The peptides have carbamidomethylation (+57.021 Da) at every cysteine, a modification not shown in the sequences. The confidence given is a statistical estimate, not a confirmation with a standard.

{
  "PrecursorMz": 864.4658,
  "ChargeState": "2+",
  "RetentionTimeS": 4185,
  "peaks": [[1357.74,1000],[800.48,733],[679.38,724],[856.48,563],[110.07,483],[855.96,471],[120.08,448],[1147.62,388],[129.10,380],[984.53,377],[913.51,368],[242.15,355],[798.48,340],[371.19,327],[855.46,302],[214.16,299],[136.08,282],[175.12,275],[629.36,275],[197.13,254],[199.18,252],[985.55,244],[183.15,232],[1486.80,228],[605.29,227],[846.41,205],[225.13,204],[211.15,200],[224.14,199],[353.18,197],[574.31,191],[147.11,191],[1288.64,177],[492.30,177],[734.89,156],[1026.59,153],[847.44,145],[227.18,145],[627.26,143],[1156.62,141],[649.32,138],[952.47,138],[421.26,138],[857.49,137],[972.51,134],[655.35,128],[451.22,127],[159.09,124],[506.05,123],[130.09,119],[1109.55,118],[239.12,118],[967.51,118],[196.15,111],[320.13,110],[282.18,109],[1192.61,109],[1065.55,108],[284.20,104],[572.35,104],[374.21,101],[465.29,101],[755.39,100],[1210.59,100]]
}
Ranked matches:
- QLEPLYQNLHAFVR (prob. 99%)
Chemical formula: C80H122N22O21; Theoretical neutral mass: 1726.9155 Da; Error: +0.9 ppm; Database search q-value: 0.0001; Protein: Angiotensin-converting enzyme (ace, E7FFA5); Neutral mass: 1726.917 Da; Order not fixed by the main ion series: Q1-L2, P4-L5, N8-L9, F12-V13
Fragment assignments: 110.07: immonium H | 120.08: immonium F | 136.08: immonium Y | 175.12: y1 | 183.15: internal-PL-CO | 211.15: internal-PL | 214.16: a2 | 224.14: b2-H2O | 225.13: b2-NH3 | 242.15: b2 | 353.18: b3-H2O | 371.19: b3 | 374.21: internal-PLY | 421.26: y3 | 451.22: b4-NH3 | 492.30: y4 | 574.31: y9^2+ | 629.36: y5 | 679.38: y11^2+ | 734.89: y12-H2O^2+ | 855.46: precursor-H2O^2+ | 855.96: precursor-NH3^2+ | 856.48: y7 | 967.51: y8-NH3 | 984.53: y8 | 1147.62: y9 | 1357.74: y11 | 1486.80: y12

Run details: Biological source: Danio rerio. GI tract homogenized in 1% SDS with sonication; proteins run ~2 cm into 12% SDS-PAGE, in-gel reduction, alkylation and trypsin digestion; peptides extracted with formic acid/acetonitrile; label-free LC-MS/MS on Q Exactive HF. Cleavage enzyme: trypsin. Instrument = Q Exactive HF; fragmentation = HCD.